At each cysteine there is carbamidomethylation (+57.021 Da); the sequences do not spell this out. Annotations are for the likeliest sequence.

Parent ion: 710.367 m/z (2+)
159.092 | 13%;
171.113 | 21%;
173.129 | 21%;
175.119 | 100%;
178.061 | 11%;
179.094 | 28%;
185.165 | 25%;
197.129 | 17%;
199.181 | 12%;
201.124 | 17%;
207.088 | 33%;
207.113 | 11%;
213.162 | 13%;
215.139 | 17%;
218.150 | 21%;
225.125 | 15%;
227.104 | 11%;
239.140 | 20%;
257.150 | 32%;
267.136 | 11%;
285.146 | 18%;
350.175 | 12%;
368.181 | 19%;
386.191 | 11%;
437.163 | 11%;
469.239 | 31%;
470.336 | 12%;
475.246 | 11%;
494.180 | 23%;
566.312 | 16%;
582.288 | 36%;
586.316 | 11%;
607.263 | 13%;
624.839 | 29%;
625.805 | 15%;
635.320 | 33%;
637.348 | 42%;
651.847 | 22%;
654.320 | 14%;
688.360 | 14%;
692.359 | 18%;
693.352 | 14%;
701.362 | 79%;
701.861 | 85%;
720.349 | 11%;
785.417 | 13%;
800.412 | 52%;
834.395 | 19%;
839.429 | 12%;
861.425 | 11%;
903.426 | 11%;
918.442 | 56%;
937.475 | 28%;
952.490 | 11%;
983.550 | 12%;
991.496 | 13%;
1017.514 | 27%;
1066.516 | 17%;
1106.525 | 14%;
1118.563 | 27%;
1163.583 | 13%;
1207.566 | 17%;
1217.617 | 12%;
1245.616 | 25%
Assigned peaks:
m/z 175.119: y(1)
m/z 475.246: y(3)
m/z 991.496: y(8)
m/z 1106.525: y(9)
m/z 1207.566: y(10)
m/z 213.162: b(2)
m/z 1245.616: b(11)
m/z 185.165: a(2)
m/z 1217.617: a(11)
m/z 701.362: precursor-H2O 2+
m/z 701.861: precursor-NH3 2+
m/z 159.092: imm(W)
Best hit: LVTDSQTSLWNR, probability 90%
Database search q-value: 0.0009; Measured neutral mass: 1418.719 Da; Order taken from the database: L1-V2, S5-L9, W10-N11

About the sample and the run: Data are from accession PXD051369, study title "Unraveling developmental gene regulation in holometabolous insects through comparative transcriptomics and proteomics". In terms of species, the sample is from Bombyx mori. The sample was digested using trypsin. Data were collected with HCD fragmentation on Orbitrap Exploris 480.